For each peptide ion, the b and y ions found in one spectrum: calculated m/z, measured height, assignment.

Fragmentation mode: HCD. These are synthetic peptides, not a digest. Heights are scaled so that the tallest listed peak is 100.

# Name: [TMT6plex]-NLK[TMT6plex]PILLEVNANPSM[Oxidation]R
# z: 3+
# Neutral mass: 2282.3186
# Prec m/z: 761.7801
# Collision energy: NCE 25
mz  Relative %  label
175.119  10.0  y1
344.213  5.0  b1
403.185  3.0  y7++
407.781  74.0  b3++
457.297  5.0  b2
506.239  28.0  y4
512.850  36.0  b5++
569.392  79.0  b6++
620.282  22.0  y5
625.934  62.0  b7++
690.455  100.0  b8++
691.319  19.0  y6
739.989  67.0  b9++
797.011  46.0  b10++
805.362  40.0  y7
814.555  6.0  b3
832.529  40.0  b11++
889.551  54.0  b12++
904.431  34.0  y8
914.022  7.0  y14++
938.077  4.0  b13++
1024.692  3.0  b5
1033.473  25.0  y9
1055.111  7.0  b15++
1137.776  3.0  b6
1146.557  25.0  y10
1259.641  10.0  y11
1469.778  12.0  y13

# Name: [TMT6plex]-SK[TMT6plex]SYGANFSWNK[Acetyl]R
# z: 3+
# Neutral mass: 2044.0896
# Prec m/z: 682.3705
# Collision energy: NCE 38
mz  Relative %  label
175.119  72.0  y1
317.202  16.0  b1
337.734  10.0  b2++
345.224  13.0  y2
381.250  30.0  b3++
459.267  19.0  y3
462.781  29.0  b4++
491.292  42.0  b5++
526.811  32.0  b6++
583.832  100.0  b7++
645.347  22.0  y4
657.366  38.0  b8++
674.460  3.0  b2
700.882  53.0  b9++
732.379  36.0  y5
761.492  4.0  b3
793.922  5.0  b10++
850.943  18.0  b11++
864.955  9.0  y12++
879.447  18.0  y6
935.996  16.0  b12++
981.577  4.0  b5
993.490  15.0  y7
1052.614  4.0  b6
1064.527  7.0  y8
1121.549  20.0  y9
1166.657  5.0  b7
1284.612  8.0  y10
1371.644  8.0  y11

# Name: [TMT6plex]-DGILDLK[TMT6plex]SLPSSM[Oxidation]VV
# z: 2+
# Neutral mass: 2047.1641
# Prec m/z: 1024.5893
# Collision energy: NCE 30
mz  Relative %  label
345.197  40.0  b1
402.219  6.0  b2
515.303  23.0  b3
607.381  16.0  b7++
628.387  14.0  b4
635.307  43.0  y6
650.897  27.0  b8++
707.440  100.0  b9++
743.414  69.0  b5
748.391  7.0  y7
755.966  10.0  b10++
799.482  23.0  b11++
842.998  39.0  b12++
856.498  10.0  b6
916.516  62.0  b13++
966.050  54.0  b14++
1192.681  5.0  y9
1213.756  11.0  b7
1300.788  10.0  b8
1305.765  15.0  y10
1413.872  36.0  b9
1420.792  5.0  y11
1533.876  5.0  y12

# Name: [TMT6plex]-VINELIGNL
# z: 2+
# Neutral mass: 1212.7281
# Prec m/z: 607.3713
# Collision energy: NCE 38
mz  Relative %  label
132.102  2.0  y1
246.145  7.0  y2
303.166  3.0  y3
329.239  13.0  b1
416.250  1.0  y4
442.323  12.0  b2
556.366  17.0  b3
685.408  100.0  b4
798.492  72.0  b5
911.576  9.0  b6
968.598  5.0  b7
1082.641  1.0  b8

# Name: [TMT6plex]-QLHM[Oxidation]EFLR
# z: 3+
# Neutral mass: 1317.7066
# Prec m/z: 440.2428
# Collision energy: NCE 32
mz  Relative %  label
120.081  3.1  imm F
175.119  21.9  y1
288.203  7.8  y2
304.690  54.7  b3++
358.229  64.1  b1
378.207  7.8  b4++
424.708  3.1  y6++
435.271  25.0  y3
442.729  9.4  b5++
471.313  100.0  b2
516.263  3.1  b6++
564.314  37.5  y4
608.372  12.5  b3
711.349  10.9  y5

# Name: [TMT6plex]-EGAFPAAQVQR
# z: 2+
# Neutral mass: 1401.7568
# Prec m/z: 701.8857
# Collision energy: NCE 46
mz  Relative %  label
175.119  64.0  y1
303.178  12.0  y2
359.213  37.0  b1
385.219  8.0  y7++
402.246  8.0  y3
416.234  50.0  b2
487.271  92.0  b3
530.305  4.0  y4
601.342  6.0  y5
634.340  100.0  b4
672.379  4.0  y6
731.393  7.0  b5
769.432  14.0  y7
802.430  24.0  b6
873.467  9.0  b7
916.500  3.0  y8
987.537  2.0  y9
1001.525  3.0  b8
1044.558  7.0  y10

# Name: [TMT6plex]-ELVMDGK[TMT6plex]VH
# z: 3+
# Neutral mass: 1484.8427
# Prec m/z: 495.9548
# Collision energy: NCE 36
mz  Relative %  label
156.077  100.0  y1
255.145  13.0  y2
335.216  20.0  y4++
359.213  15.0  b1
392.729  5.0  y5++
458.250  3.0  y6++
472.297  35.0  b2
571.365  43.0  b3
616.360  93.0  b7++
665.894  80.0  b8++
669.424  5.0  y4
702.406  7.0  b4
784.451  6.0  y5
817.433  19.0  b5
915.492  4.0  y6

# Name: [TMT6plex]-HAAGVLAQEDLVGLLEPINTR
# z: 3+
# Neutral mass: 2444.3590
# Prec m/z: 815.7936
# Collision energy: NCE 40
mz  Relative %  label
175.119  16.0  y1
255.155  1.0  b3++
276.167  7.0  y2
283.666  15.0  b4++
333.200  40.0  b5++
367.229  19.0  b1
389.742  39.0  b6++
425.261  19.0  b7++
438.266  19.0  b2
489.290  13.0  b8++
503.294  2.0  y4
509.303  19.0  b3
553.811  9.0  b9++
566.325  51.0  b4
600.346  77.0  y5
611.325  36.0  b10++
665.393  100.0  b5
667.867  3.0  b11++
729.389  21.0  y6
778.477  58.0  b6
842.473  25.0  y7
849.514  40.0  b7
955.557  9.0  y8
977.573  6.0  b8
1012.579  49.0  y9
1106.616  1.0  b9
1111.647  14.0  y10
1221.642  10.0  b10
1224.731  3.0  y11
1334.727  1.0  b11
1339.758  3.0  y12
1468.801  1.0  y13

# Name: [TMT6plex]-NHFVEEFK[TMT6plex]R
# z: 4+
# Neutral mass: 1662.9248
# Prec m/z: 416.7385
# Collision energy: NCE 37
mz  Relative %  label
175.119  26.0  y1
241.140  22.0  b2++
266.692  2.0  y2++
314.674  8.0  b3++
340.226  15.0  y3++
344.213  84.0  b1
346.204  2.0  y6+++
364.208  5.0  b4++
404.748  22.0  y4++
428.729  4.0  b5++
440.914  2.0  y8+++
469.269  75.0  y5++
481.272  99.0  b2
518.803  100.0  y6++
592.337  43.0  y7++
628.340  5.0  b3
745.414  1.0  b8++

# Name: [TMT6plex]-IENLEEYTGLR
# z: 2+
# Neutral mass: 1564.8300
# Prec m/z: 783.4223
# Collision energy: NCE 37
mz  Relative %  label
175.119  100.0  y1
288.203  7.0  y2
343.254  69.0  b1
345.224  16.0  y3
446.272  15.0  y4
472.297  55.0  b2
586.340  62.0  b3
609.336  57.0  y5
699.424  46.0  b4
738.378  43.0  y6
828.466  69.0  b5
867.421  21.0  y7
957.509  82.0  b6
980.505  18.0  y8
1094.548  38.0  y9
1120.572  22.0  b7
1221.620  9.0  b8
1223.590  56.0  y10
1278.641  16.0  b9
1391.726  19.0  b10